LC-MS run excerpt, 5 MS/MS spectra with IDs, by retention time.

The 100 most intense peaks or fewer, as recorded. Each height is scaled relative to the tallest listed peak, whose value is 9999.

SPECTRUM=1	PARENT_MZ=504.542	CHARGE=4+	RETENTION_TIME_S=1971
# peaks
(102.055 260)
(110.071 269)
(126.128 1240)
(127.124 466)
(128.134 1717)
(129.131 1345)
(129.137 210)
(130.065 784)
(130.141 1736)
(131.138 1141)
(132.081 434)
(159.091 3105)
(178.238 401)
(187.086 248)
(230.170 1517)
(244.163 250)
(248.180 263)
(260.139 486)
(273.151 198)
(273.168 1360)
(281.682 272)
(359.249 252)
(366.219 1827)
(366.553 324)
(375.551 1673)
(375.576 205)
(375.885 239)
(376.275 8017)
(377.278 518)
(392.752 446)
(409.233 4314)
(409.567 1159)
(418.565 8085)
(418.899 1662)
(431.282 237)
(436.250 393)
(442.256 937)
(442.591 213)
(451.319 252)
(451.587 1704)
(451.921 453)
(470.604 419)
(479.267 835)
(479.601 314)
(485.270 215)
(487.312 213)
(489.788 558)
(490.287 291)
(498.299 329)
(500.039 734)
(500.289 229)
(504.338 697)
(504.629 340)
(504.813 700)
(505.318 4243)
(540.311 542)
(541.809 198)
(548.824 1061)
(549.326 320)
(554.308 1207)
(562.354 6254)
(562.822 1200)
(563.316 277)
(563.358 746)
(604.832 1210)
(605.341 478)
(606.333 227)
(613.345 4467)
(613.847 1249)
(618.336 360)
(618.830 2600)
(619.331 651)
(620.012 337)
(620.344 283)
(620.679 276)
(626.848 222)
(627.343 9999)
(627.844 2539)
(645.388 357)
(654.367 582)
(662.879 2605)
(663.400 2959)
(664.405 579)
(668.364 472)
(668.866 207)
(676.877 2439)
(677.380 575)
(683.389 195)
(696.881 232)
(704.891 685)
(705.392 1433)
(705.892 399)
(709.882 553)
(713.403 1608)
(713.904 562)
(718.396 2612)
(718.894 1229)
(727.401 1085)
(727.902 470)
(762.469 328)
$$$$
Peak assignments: 376.275 y1 | 562.354 y2 | 281.682 y2++ | 663.400 y3 | 762.469 y4 | 392.752 b4++ | 498.299 b6++ | 562.822 b7++ | 375.551 b7+++ | 627.343 b8++ | 418.565 b8+++ | 676.877 b9++ | 451.587 b9+++ | 727.401 b10++ | 485.270 b10+++ | 359.249 y1-NH3 | 273.168 y2-NH3++ | 645.388 y3-H2O | 489.788 b6-NH3++ | 554.308 b7-NH3++ | 618.336 b8-H2O++ | 618.830 b8-NH3++ | 668.364 b9-NH3++ | 718.396 b10-H2O++ | 500.039 prec-H2O++++ | 500.289 prec-NH3++++ | 102.055 imm E | 159.091 imm W | 230.170 cleaved tag | 126.128 reporter ion | 127.124 reporter ion | 128.134 reporter ion | 129.131 reporter ion | 129.137 reporter ion | 130.141 reporter ion | 131.138 reporter ion | 375.885 b7+++ isotope | 377.278 y1 isotope | 418.899 b8+++ isotope | 451.921 b9+++ isotope | 490.287 b6-NH3++ isotope | 563.358 y2 isotope | 619.331 b8-NH3++ isotope | 627.844 b8++ isotope | 664.405 y3 isotope | 668.866 b9-NH3++ isotope | 677.380 b9++ isotope | 718.894 b10-H2O++ isotope | 727.902 b10++ isotope
Call: (+229.16)-RELRPNEEVTWK(+229.16)
ID confidence: 99%
Also possible: none
Modifications: a TMT 6/10/11-plex tag on the N-terminus and a TMT 6/10/11-plex tag on K12
Molecular formula: C84[13C]8H149N23[15N]2O25
Intensity explained: 66%
Residues whose order the peaks leave open: R1-R4, P5-N6

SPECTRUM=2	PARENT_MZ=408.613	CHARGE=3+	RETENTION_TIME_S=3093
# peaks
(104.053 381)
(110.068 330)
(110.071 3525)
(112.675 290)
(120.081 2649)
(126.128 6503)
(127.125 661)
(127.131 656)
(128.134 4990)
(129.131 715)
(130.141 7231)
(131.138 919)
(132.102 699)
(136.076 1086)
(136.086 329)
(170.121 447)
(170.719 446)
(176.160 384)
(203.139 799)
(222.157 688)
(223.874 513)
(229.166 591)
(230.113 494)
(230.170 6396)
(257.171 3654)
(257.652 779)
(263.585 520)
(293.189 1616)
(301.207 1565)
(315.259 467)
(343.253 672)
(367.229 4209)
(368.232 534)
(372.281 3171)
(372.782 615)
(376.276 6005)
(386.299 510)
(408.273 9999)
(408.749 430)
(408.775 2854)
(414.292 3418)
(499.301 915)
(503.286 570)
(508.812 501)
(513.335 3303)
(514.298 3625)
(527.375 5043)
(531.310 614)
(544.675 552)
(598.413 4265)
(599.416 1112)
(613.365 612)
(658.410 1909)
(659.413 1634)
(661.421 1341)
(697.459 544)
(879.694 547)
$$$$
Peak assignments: 376.276 y1 | 513.335 y2 | 257.171 y2++ | 697.459 y4 | 343.253 b1 | 527.375 b3 | 598.413 b4 | 315.259 a1 | 110.071 imm H | 230.170 cleaved tag | 126.128 reporter ion | 127.125 reporter ion | 127.131 reporter ion | 128.134 reporter ion | 129.131 reporter ion | 130.141 reporter ion | 131.138 reporter ion | 599.416 b4 isotope
Call: (+229.16)-LLAALHK(+229.16)
ID confidence: 85%
Also possible: none
Modifications: a TMT 6/10/11-plex tag on the N-terminus and a TMT 6/10/11-plex tag on K7
Molecular formula: C52[13C]8H104N12[15N]2O12
Intensity explained: 52%
Residues whose order the peaks leave open: L2-A3

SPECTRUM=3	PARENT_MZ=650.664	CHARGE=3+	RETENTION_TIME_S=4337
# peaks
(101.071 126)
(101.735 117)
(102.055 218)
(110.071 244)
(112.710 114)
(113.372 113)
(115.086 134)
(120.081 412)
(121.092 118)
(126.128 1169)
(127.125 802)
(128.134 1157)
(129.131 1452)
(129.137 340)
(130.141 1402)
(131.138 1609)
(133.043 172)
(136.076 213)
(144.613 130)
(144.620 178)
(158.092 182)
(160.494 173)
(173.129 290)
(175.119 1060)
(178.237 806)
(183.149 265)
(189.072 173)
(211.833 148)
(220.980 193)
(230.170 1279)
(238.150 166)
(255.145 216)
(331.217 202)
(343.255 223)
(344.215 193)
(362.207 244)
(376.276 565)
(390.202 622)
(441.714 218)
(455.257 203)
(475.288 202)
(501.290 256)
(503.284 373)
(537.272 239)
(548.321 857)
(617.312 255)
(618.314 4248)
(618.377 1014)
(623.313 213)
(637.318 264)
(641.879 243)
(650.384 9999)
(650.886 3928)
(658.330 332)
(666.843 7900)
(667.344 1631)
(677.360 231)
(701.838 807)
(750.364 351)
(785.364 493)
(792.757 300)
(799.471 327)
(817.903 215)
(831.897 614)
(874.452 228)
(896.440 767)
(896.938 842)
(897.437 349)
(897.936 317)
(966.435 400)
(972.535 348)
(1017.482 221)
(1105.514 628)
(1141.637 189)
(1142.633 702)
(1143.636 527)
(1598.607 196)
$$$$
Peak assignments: 175.119 y1 | 548.321 y4 | 677.360 y5 | 966.435 y7 | 666.843 y10++ | 390.202 b1 | 503.284 b2 | 618.314 b3 | 637.318 b8++ | 701.838 b9++ | 750.364 b10++ | 831.897 b11++ | 158.092 y1-NH3 | 1105.514 y8-NH3 | 658.330 y10-NH3++ | 362.207 a1 | 475.288 a2 | 785.364 int. PIRC(+57.02)EE | 102.055 imm E | 133.043 imm C(cam) | 136.076 imm Y | 230.170 cleaved tag | 126.128 reporter ion | 127.125 reporter ion | 128.134 reporter ion | 129.131 reporter ion | 129.137 reporter ion | 130.141 reporter ion | 131.138 reporter ion | 667.344 y10++ isotope
Call: (+229.16)-C(+57.02)IDPIRC(+57.02)EEPYLR
ID confidence: 99%
Also possible: none
Modifications: a TMT 6/10/11-plex tag on the N-terminus, carbamidomethylation on C1 and carbamidomethylation on C7
Molecular formula: C81[13C]4H137N22[15N]O25S2
Intensity explained: 53%
Residues whose order the peaks leave open: P4-R6, C7-E8

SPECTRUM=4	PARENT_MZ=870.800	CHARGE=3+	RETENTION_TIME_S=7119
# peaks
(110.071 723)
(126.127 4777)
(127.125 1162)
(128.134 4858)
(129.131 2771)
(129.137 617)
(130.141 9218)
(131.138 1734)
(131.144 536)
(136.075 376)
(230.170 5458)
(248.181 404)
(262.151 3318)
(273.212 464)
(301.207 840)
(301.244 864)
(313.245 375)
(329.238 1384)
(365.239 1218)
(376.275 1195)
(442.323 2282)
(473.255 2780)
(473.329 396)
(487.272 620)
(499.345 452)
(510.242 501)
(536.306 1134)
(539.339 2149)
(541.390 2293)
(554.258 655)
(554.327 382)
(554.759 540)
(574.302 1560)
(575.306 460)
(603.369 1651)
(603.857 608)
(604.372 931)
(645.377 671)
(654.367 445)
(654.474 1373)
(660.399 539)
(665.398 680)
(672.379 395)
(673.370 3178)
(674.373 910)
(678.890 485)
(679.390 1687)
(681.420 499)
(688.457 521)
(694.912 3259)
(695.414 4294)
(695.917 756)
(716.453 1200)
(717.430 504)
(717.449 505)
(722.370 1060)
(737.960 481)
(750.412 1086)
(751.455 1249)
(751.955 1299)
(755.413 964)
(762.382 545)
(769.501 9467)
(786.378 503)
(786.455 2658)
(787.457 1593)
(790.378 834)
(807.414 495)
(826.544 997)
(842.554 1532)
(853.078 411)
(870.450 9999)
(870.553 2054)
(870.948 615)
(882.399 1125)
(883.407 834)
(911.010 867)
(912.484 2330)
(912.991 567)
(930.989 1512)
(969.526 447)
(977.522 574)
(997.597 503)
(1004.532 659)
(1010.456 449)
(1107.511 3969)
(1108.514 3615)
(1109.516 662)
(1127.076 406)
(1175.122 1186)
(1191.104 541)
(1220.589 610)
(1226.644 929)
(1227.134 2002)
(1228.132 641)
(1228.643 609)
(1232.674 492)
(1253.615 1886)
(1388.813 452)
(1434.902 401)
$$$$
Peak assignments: 262.151 y2 | 750.412 y6 | 1253.615 y10 | 911.010 y13++ | 301.207 b1 | 487.272 b3 | 574.302 b4 | 790.378 b6 | 679.390 b9++ | 930.989 b13++ | 1004.532 b14++ | 1175.122 b17++ | 273.212 a1 | 762.382 a6 | 136.075 imm Y | 230.170 cleaved tag | 126.127 reporter ion | 127.125 reporter ion | 128.134 reporter ion | 129.131 reporter ion | 129.137 reporter ion | 130.141 reporter ion | 131.138 reporter ion | 131.144 reporter ion | 575.306 b4 isotope
Call: (+229.16)-AADSSEPLK(+229.16)PYQDFIIDSR
ID confidence: 99%
Also possible: none
Modifications: a TMT 6/10/11-plex tag on the N-terminus and a TMT 6/10/11-plex tag on K9
Molecular formula: C111[13C]8H186N26[15N]2O37
Intensity explained: 33%
Residues whose order the peaks leave open: A2-D3, S5-E6, P7-K9, P10-D13, I15-D17, S18-R19

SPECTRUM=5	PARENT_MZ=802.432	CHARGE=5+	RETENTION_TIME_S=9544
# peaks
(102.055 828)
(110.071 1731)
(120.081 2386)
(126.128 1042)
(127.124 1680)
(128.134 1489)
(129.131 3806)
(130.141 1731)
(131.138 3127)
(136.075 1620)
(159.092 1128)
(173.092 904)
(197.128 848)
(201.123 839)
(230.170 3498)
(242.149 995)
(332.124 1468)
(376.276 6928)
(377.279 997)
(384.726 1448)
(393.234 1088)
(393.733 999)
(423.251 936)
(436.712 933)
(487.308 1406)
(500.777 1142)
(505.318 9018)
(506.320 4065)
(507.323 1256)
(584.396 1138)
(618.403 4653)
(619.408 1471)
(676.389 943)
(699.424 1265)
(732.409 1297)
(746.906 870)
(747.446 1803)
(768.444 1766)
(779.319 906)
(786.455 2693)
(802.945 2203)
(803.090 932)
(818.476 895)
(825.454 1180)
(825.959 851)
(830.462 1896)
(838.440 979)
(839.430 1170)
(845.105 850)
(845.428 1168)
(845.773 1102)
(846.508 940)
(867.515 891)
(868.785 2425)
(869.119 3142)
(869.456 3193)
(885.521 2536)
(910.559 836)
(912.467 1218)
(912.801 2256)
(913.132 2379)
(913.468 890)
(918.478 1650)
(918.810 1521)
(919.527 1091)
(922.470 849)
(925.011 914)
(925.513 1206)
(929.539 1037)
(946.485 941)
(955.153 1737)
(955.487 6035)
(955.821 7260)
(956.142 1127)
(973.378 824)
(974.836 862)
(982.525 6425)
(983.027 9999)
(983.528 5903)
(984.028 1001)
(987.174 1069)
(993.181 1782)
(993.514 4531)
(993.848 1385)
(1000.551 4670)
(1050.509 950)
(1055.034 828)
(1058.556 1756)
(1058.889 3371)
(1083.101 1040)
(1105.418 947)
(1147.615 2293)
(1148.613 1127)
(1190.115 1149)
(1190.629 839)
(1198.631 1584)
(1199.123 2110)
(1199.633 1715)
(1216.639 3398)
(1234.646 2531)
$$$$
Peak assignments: 376.276 y1 | 505.318 y2 | 618.403 y3 | 747.446 y4 | 818.476 y5 | 919.527 y6 | 393.234 b1 | 732.409 b4 | 925.011 b12++ | 982.525 b13++ | 1198.631 b17++ | 845.105 b18+++ | 868.785 b19+++ | 912.467 b20+++ | 955.153 b21+++ | 487.308 y2-H2O | 1190.115 b17-NH3++ | 102.055 imm E | 110.071 imm H | 120.081 imm F | 136.075 imm Y | 230.170 cleaved tag | 126.128 reporter ion | 127.124 reporter ion | 128.134 reporter ion | 129.131 reporter ion | 130.141 reporter ion | 131.138 reporter ion | 377.279 y1 isotope | 506.320 y2 isotope | 507.323 y2 2nd isotope | 619.408 y3 isotope | 869.119 b19+++ isotope | 869.456 b19+++ 2nd isotope | 912.801 b20+++ isotope | 913.132 b20+++ 2nd isotope | 913.468 b20+++ 3rd isotope | 925.513 b12++ isotope | 983.027 b13++ isotope | 983.528 b13++ 2nd isotope | 984.028 b13++ 3rd isotope | 1199.123 b17++ isotope | 1199.633 b17++ 2nd isotope
Call: (+229.16)-YLPELMAEK(+229.16)DSLDPSFTHAMQLLTAEIEK(+229.16)
ID confidence: 99%
Also possible: none
Modifications: a TMT 6/10/11-plex tag on the N-terminus, a TMT 6/10/11-plex tag on K9 and a TMT 6/10/11-plex tag on K29
Molecular formula: C172[13C]12H294N37[15N]3O54S2
Intensity explained: 54%
Residues whose order the peaks leave open: L2-E4, L5-L12, P14-T17

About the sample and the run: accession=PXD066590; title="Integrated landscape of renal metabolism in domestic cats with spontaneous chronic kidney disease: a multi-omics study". The sample is from Felis catus. Sample conditions: material: kidney medulla. The proteins were cleaved with trypsin. The instrument used was Orbitrap Fusion Lumos.